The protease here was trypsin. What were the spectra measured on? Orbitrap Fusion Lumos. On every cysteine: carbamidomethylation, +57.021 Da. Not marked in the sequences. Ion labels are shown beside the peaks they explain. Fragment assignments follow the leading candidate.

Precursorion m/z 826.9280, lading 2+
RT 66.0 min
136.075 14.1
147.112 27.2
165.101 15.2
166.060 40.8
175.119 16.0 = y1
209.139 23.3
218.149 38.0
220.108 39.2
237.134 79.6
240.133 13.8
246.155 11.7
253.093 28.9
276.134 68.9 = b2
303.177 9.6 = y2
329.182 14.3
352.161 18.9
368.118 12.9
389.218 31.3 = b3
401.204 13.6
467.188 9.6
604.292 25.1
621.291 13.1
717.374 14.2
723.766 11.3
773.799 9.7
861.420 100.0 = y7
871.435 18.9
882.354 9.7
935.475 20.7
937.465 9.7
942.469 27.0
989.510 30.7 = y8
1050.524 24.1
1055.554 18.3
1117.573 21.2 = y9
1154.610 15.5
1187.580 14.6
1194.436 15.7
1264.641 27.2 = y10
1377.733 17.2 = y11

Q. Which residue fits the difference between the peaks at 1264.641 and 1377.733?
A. Observed difference: 113.092. Matching residue: leucine or isoleucine (L/I). Residue mass: 113.084.

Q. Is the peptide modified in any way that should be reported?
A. No, none to report.

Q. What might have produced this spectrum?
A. FQLFQKPANFEQR
Reliability: 99%
Likely co-fragmented peptide: VTAEVVLAHLGGGSTSR/2 at m/z 827.45, with b4 401.20, y7 621.29, y9 871.44, y10 942.47, y11 1055.55